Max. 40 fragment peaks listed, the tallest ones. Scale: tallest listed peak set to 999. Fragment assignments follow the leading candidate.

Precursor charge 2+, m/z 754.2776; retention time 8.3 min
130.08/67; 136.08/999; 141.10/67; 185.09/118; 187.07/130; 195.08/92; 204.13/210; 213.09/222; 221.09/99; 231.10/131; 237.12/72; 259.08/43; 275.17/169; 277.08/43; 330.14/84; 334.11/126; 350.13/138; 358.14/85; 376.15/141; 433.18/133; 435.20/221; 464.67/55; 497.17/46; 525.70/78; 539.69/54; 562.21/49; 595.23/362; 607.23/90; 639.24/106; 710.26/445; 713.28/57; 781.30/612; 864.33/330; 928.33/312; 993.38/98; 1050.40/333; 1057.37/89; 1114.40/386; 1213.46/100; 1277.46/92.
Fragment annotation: nothing assigned
What it could be: no peptide assigned

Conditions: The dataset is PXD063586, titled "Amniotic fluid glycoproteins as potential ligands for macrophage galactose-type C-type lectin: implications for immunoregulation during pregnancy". The sample was sourced from Homo sapiens. Sample conditions: material: amniotic fluid. Protein cleavage by trypsin. Mass spectrometer: Orbitrap Exploris 480.